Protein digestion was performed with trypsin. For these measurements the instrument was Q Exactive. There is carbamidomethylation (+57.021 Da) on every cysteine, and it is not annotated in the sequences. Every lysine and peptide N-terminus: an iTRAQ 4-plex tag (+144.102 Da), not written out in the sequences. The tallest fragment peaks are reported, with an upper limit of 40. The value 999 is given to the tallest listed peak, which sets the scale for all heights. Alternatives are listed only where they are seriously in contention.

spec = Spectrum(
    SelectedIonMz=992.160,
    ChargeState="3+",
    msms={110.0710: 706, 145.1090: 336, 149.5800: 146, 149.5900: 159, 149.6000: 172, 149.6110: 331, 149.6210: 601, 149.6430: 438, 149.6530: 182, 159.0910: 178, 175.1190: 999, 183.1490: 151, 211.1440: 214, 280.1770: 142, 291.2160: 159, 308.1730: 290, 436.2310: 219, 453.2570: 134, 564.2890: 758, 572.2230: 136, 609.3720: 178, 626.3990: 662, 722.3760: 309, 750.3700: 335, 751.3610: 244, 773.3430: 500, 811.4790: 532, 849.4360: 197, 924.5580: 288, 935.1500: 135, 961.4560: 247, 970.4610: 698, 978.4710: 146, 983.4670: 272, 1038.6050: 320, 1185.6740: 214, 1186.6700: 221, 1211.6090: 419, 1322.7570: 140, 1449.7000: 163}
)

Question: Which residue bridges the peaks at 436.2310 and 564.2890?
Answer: Subtraction gives 128.0580, which matches the residue mass of glutamine (Q) (128.0586).

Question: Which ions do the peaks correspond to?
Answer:
| m/z | ion |
|---|---|
| 110.0710 | imm. H |
| 145.1090 | whole tag |
| 159.0910 | imm. W |
| 175.1190 | y1 |
| 183.1490 | internal PL-28 |
| 211.1440 | internal PL |
| 280.1770 | a1 |
| 308.1730 | b1 |
| 436.2310 | b2 |
| 564.2890 | b3 |
| 609.3720 | y5-17 |
| 626.3990 | y5 |
| 722.3760 | a4 |
| 750.3700 | b4 |
| 811.4790 | y7 |
| 849.4360 | b5 |
| 924.5580 | y8 |
| 961.4560 | b6-17 |
| 978.4710 | b6 |
| 1038.6050 | y9 |
| 1185.6740 | y10 |
| 1186.6700 | y10 iso1 |

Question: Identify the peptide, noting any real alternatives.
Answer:
1. YQQWVEGVDQDCHFNLGQPLIQR - 0.90

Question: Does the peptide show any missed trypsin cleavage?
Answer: There are none.

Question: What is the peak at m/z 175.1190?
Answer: The peak at m/z 175.1190 is assigned to y1, which represents the last residue (R), charge 1+.